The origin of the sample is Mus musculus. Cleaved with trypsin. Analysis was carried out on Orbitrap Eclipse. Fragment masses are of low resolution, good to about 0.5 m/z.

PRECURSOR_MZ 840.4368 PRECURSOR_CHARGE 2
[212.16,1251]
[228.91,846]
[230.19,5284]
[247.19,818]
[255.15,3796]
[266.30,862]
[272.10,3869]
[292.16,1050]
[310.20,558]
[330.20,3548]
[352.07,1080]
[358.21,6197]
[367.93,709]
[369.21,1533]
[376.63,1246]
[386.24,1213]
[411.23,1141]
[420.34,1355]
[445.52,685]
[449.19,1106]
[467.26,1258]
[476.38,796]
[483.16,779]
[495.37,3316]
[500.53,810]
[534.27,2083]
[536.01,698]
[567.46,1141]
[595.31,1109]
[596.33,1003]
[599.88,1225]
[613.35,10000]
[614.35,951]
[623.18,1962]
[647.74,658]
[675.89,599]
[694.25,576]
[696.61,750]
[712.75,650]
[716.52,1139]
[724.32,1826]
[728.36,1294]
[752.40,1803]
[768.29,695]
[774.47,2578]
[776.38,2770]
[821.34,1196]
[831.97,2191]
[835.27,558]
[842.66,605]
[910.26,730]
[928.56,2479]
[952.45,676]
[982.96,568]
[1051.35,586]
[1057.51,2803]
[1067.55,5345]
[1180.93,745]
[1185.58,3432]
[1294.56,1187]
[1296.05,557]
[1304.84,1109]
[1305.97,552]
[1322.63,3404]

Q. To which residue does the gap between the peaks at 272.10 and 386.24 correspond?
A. Here the gap is 114.14, a match for asparagine (N) with its residue mass of 114.04.

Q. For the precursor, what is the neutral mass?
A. M = (m/z − 1.00728) × 2 = 1678.859 Da.

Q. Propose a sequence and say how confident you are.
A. [TMT6plex]-QHQESLDINNPR (prob. 99%)

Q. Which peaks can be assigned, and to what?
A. 613.35 -> y5, 358.21 -> b1, 1067.55 -> b7, 272.10 -> y2, 255.15 -> y2-NH3, 330.20 -> a1, 1185.58 -> y10, 1322.63 -> y11, 495.37 -> b2, 1057.51 -> y9, 928.56 -> y8, 534.27 -> b7 2+, 724.32 -> a4, 752.40 -> b4, 369.21 -> y3-NH3, 728.36 -> y6, 467.26 -> a2, 386.24 -> y3, 821.34 -> b5-H2O, 1294.56 -> b9, 595.31 -> a3 or y5-H2O, 614.35 -> y5 isotope, 483.16 -> y4-NH3, 952.45 -> b6